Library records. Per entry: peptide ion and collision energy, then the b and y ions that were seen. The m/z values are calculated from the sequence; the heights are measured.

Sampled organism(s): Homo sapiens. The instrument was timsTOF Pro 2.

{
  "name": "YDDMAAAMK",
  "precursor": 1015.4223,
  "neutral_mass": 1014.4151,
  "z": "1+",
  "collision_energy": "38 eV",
  "msms": {"394.124": [80, "b3"], "420.228": [55, "y4"], "491.265": [47, "y5"], "525.165": [100, "b4"], "622.305": [69, "y6"], "667.239": [69, "b6"], "737.332": [67, "y7"], "738.276": [46, "b7"], "852.359": [57, "y8"], "869.317": [97, "b8"]}
}

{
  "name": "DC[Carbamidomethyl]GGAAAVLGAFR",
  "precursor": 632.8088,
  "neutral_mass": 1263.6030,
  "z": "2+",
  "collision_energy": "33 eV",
  "msms": {"333.086": [57, "b3"], "390.108": [27, "b4"], "450.246": [82, "y4"], "532.182": [40, "b6"], "563.330": [67, "y5"], "603.219": [51, "b7"], "662.398": [60, "y6"], "733.436": [52, "y7"], "804.473": [100, "y8"], "875.510": [29, "y9"], "932.531": [31, "y10"], "989.553": [84, "y11"]}
}

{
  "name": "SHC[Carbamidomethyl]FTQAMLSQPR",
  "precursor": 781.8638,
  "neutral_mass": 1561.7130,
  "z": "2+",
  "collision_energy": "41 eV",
  "msms": {"225.098": [60, "b2"], "272.172": [85, "y2"], "385.129": [100, "b3"], "400.230": [57, "y3"], "487.262": [67, "y4"], "532.197": [43, "b4"], "600.346": [45, "y5"], "633.245": [58, "b5"], "731.387": [47, "y6"], "761.304": [49, "b6"], "802.424": [68, "y7"], "832.341": [17, "b7"], "930.483": [56, "y8"], "963.381": [13, "b8"], "1031.530": [57, "y9"], "1178.599": [58, "y10"], "1338.629": [40, "y11"]}
}

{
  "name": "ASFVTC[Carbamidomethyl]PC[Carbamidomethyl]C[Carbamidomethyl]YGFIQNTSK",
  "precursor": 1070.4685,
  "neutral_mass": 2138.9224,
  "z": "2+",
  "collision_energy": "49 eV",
  "msms": {"506.261": [50, "b5"], "577.294": [100, "y5"], "690.378": [38, "y6"], "837.446": [35, "y7"], "894.468": [26, "y8"], "1057.531": [34, "y9"], "1474.645": [49, "y12"]}
}